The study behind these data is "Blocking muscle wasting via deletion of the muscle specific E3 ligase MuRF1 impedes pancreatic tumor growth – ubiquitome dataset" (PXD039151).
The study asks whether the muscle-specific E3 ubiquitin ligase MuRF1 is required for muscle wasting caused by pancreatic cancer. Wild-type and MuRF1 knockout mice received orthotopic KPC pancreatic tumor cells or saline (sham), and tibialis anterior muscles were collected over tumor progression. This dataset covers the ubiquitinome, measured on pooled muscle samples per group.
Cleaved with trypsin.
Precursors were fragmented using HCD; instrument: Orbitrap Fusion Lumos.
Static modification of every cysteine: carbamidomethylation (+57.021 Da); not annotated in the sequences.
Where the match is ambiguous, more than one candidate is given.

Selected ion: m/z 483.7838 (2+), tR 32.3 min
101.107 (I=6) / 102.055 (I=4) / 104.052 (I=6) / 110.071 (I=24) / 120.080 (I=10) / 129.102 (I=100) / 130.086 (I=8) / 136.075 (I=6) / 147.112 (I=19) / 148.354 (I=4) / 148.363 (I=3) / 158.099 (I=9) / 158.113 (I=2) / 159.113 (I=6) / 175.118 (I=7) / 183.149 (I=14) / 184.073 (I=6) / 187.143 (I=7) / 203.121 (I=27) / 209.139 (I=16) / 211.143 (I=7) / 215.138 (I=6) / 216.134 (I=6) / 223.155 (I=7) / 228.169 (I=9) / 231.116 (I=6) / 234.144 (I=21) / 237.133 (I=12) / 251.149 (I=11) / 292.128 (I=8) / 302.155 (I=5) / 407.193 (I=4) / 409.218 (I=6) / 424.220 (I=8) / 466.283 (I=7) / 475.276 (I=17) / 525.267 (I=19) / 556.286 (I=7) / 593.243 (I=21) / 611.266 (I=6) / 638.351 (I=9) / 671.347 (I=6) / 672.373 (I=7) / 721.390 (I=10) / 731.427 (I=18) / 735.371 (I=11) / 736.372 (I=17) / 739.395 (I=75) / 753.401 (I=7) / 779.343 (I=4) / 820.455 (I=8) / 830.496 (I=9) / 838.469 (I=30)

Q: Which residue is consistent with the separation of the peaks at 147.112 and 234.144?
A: gap=87.032; residue=serine (S); residue mass=87.032

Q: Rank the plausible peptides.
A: KVTITW[+3.9949]SK (prob. 90%)

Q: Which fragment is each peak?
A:
129.102  y1-H2O
739.395  y6
838.469  y7
234.144  y2
525.267  y4
147.112  y1
475.276  parent-NH3++
721.390  y6-H2O
638.351  y5
228.169  b2
424.220  y3
130.086  y1-NH3
820.455  b7
211.143  b2-NH3
101.107  a1
216.134  y2-H2O
407.193  y3-NH3

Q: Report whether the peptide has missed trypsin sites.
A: Count: 1. Location: after K1.

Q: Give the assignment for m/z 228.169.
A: Ion b2 is the peak at m/z 228.169: the first 2 residues (KV), charge 1+.